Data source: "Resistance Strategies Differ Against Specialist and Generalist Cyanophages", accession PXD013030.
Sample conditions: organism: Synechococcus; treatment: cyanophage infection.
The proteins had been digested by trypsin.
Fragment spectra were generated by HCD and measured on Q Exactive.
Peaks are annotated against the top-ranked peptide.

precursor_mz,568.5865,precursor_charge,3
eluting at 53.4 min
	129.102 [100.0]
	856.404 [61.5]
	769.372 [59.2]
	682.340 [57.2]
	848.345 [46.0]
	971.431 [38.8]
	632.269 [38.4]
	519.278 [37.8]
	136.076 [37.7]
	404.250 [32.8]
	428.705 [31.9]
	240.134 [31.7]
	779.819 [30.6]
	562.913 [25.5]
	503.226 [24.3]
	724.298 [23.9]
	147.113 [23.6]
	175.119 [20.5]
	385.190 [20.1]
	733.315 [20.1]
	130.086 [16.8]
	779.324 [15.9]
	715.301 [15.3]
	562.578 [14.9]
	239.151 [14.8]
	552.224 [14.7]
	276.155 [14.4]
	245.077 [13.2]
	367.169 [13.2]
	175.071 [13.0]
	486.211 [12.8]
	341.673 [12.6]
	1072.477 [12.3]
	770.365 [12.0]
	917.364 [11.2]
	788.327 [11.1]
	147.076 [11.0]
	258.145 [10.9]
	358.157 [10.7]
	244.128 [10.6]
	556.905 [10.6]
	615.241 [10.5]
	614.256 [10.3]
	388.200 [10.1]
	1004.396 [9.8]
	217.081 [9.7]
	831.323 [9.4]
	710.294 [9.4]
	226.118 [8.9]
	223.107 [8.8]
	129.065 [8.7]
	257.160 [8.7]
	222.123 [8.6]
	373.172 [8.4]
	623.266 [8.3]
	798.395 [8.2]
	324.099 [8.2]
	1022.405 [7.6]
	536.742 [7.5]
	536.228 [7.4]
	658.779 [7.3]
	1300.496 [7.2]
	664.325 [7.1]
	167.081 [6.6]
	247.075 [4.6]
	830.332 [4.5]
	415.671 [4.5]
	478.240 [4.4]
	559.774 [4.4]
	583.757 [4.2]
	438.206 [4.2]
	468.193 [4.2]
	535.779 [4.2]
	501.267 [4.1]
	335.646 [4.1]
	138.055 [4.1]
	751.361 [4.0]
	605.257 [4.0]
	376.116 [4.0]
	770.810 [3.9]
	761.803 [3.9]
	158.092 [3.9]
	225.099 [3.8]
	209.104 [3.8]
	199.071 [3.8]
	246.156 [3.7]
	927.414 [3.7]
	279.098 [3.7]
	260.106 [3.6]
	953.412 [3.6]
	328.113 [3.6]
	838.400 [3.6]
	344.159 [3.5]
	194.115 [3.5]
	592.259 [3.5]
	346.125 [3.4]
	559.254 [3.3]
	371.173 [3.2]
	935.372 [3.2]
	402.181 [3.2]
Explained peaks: 129.102 is y1-H2O | 130.086 is y1-NH3 | 136.076 is imm(Y) | 147.076 is SS-CO internal | 147.113 is y1 | 175.071 is SS internal | 194.115 is y3-NH3²⁺ | 199.071 is TD-H2O internal | 217.081 is TD internal | 239.151 is b2-H2O | 240.134 is b2-NH3 | 244.128 is DK internal | 245.077 is DE internal | 247.075 is MD internal | 257.160 is b2 | 258.145 is y2-H2O | 260.106 is QM internal | 276.155 is y2 | 279.098 is YD internal | 328.113 is DET-H2O internal | 341.673 is y5²⁺ | 346.125 is DET internal | 358.157 is b6-H2O²⁺ | 371.173 is b3-NH3 | 373.172 is DKE internal | 376.116 is MDE internal | 385.190 is y6²⁺ | 388.200 is b3 | 404.250 is y3 | 415.671 is b7-H2O²⁺ | 428.705 is y7²⁺ | 468.193 is b8²⁺ | 501.267 is y4-H2O | 503.226 is b4 | 519.278 is y4 | 536.742 is y9²⁺ | 562.578 is precursor-H2O³⁺ | 562.913 is precursor-NH3³⁺ | 592.259 is y10-H2O²⁺ | 614.256 is b5-H2O | 615.241 is b5-NH3 | 632.269 is b5 | 658.779 is y11²⁺ | 664.325 is y5-H2O | 682.340 is y5 | 715.301 is b6-H2O | 724.298 is y12²⁺ | 733.315 is b6 | 751.361 is y6-H2O | 769.372 is y6 | 770.810 is b13-NH3²⁺ | 779.324 is b13²⁺ | 779.819 is y13-NH3²⁺ | 788.327 is y13²⁺ | 830.332 is b7-H2O | 831.323 is b7-NH3 | 838.400 is y7-H2O | 848.345 is b7 | 856.404 is y7 | 917.364 is b8-H2O | 935.372 is b8 | 953.412 is y8-H2O | 971.431 is y8 | 1004.396 is b9-H2O | 1022.405 is b9 | 1072.477 is y9 | 1300.496 is b11
Proposed peptide: KQMDETDSSYDKEK - 0.99
Mods: none
Formula: C69H110N18O30S
Calculated monoisotopic mass: 1702.7356 Da
Bond coverage: 13 of 13
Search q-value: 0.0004